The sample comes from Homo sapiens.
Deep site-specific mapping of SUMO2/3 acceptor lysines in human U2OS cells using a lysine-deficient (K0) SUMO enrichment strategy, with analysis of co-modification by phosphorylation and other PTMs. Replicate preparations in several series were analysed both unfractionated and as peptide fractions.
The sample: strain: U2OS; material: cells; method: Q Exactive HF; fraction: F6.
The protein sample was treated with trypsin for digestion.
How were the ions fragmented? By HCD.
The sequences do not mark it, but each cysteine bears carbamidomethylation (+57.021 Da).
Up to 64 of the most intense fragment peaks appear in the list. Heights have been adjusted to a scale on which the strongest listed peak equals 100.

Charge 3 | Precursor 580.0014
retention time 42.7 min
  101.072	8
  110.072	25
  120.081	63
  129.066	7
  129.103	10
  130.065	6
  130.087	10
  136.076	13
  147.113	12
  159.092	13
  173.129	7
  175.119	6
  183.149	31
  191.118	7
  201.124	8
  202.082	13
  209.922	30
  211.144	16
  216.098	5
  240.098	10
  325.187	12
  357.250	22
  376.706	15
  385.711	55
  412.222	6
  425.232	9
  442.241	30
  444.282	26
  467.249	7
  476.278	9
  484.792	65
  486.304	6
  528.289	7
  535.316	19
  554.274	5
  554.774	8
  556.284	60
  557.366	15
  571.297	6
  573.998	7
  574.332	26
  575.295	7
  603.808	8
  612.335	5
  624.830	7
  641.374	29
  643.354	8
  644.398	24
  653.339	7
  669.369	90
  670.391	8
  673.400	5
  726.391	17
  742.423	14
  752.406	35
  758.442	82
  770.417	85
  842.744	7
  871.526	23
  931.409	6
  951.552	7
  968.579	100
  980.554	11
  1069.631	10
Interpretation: RGLN[+0.9840]GGITPLNSISPLK [confident]
Molecular formula: C76H132N22O24; Calculated mass: 1736.9785 Da; Matched intensity: 75%; Bonds covered: 11 of 16; Organism: Homo sapiens; Stretches of unproven order: R1-N4, P15-L16
Explained peaks: 129.103 y1-H2O | 130.087 y1-NH3 | 147.113 y1 | 173.129 int(SI-CO) | 183.149 int(PL-CO) | 201.124 int(SI) | 202.082 int(NS) | 211.144 int(PL) | 325.187 int(PLN) | 357.250 y3 | 376.706 b8-H2O++ | 385.711 b8++ | 412.222 int(PLNS) | 425.232 b9-H2O++ | 442.241 b4 | 444.282 y4 | 476.278 y9-NH3++ | 484.792 y9++ | 528.289 a6 | 535.316 y10++ | 556.284 b6 | 557.366 y5 | 573.998 prec-H2O+++ | 612.335 int(PLNSIS) | 641.374 a7 | 644.398 y6 | 669.369 b7 | 742.423 a8 | 752.406 b8-H2O | 758.442 y7 | 770.417 b8 | 871.526 y8 | 951.552 y9-NH3 | 968.579 y9 | 980.554 b10 | 1069.631 y10